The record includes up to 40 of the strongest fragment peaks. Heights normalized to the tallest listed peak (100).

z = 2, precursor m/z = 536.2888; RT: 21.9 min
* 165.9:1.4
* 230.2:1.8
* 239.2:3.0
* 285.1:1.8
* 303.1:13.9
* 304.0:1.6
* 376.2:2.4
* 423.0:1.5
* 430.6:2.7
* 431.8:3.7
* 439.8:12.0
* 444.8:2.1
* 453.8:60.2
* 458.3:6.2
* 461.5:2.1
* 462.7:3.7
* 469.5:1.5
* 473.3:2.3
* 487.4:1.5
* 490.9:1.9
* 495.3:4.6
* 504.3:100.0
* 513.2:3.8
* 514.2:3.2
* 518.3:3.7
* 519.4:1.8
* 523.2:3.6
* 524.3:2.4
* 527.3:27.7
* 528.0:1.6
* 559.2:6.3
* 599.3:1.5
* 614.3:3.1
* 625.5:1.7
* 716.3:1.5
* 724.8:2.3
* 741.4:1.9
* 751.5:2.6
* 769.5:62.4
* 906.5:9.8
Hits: {"[TMT6plex]-VETPLHM[Oxidation]": 0.95}
Modified residues: a TMT 6/10/11-plex tag on the N-terminus and oxidation on M7; Chemical formula: C44[13C]4H79N10[15N]O14S; Theoretical neutral mass: 1070.5633 Da; Precursor mass error: -0.3 ppm; Matched intensity: 54%; Bonds covered: 4 of 6; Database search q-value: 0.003; Neutral mass: 1070.563 Da; Termini: one end was not made by the enzyme; Residues whose order the peaks leave open: V1-E2, P4-L5
Peaks accounted for: 303.1 = y2; 453.8 = b6^2; 458.3 = b2; 495.3 = y4-H2O; 513.2 = y4; 527.3 = p-H2O^2; 559.2 = b3; 614.3 = y5; 751.5 = b5-H2O; 769.5 = b5; 906.5 = b6

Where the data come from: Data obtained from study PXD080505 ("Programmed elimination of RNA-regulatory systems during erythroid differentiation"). The study covers Homo sapiens and Mus musculus. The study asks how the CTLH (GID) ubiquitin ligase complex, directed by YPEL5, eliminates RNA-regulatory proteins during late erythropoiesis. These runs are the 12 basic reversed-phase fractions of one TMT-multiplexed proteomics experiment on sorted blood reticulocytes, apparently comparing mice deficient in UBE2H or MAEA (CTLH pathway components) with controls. Recorded for this sample: material: sorted blood reticulocytes; method: TMT multiplexed, SPS-MS3 with FAIMS; fraction: BPRP fraction 12. Digestion of the proteins employed trypsin. These are CID spectra. Fragment masses are of low resolution, good to about 0.5 m/z.